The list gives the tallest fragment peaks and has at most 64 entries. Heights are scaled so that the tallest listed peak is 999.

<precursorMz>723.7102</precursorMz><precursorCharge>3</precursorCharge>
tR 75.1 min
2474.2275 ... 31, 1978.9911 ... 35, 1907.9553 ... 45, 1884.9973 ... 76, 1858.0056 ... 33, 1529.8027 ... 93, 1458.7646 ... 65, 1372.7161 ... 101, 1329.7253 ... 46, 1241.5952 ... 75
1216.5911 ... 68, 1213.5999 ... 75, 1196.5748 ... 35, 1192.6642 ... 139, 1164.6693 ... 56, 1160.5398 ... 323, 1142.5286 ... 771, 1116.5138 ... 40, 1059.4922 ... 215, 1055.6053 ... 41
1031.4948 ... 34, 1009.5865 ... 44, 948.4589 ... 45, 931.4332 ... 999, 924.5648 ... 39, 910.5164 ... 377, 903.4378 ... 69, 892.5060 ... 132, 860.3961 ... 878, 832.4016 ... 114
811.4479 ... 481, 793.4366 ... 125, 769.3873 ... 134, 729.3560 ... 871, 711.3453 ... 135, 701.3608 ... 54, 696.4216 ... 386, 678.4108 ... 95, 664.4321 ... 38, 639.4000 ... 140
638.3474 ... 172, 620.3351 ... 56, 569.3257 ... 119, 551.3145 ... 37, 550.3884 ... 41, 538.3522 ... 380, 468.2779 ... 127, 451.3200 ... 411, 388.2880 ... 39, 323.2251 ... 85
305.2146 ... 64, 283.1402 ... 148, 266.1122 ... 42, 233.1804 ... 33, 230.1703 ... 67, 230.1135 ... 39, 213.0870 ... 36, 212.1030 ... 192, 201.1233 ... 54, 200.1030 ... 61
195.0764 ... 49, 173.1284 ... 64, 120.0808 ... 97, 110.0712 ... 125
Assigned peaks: 173.1284 [int(TV-CO)] | 200.1030 [int(AQ)] | 201.1233 [int(TV)] | 212.1030 [int(QT-H2O)] | 230.1135 [int(QT)] | 305.2146 [intact tag] | 451.3200 [y1] | 468.2779 [b1] | 538.3522 [y2] | 551.3145 [b2-H2O] | 569.3257 [b2] | 639.4000 [y3] | 678.4108 [y4-H2O] | 696.4216 [y4] | 701.3608 [a3] | 711.3453 [b3-H2O] | 729.3560 [b3] | 793.4366 [y5-H2O] | 811.4479 [y5] | 832.4016 [a4] | 860.3961 [b4] | 892.5060 [y6-H2O] | 903.4378 [a5] | 910.5164 [y6] | 931.4332 [b5] | 1009.5865 [y7] | 1031.4948 [a6] | 1059.4922 [b6] | 1142.5286 [b7-H2O] | 1160.5398 [b7] | 1241.5952 [b8-H2O]
Candidate: [TMTpro]-YTC[Carbamidomethyl]MAQTVVDGTSK[TMTpro] - confident, 99%
Modifications: a TMTpro tag on the N-terminus, carbamidomethylation on C3 and a TMTpro tag on K14 | Calculated monoisotopic mass: 2168.1103 Da | Precursor error: -0.7 ppm | Matched intensity: 78% | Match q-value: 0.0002 | From protein: Contactin-2 (Cntn2, P22063) | Position in protein: 587-600 | Species: Rattus norvegicus | Observed mass: 2168.109 Da

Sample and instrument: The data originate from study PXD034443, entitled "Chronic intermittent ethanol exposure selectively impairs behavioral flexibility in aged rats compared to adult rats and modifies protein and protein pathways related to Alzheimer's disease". Sample source (organism): Rattus norvegicus. Experimental condition: material: hippocampus; time: young adult (8 weeks old at start); tmt mix: ethanol gavage and water gavage rats; fraction: 5. enzyme=trypsin. Instrument of acquisition: Q Exactive HF.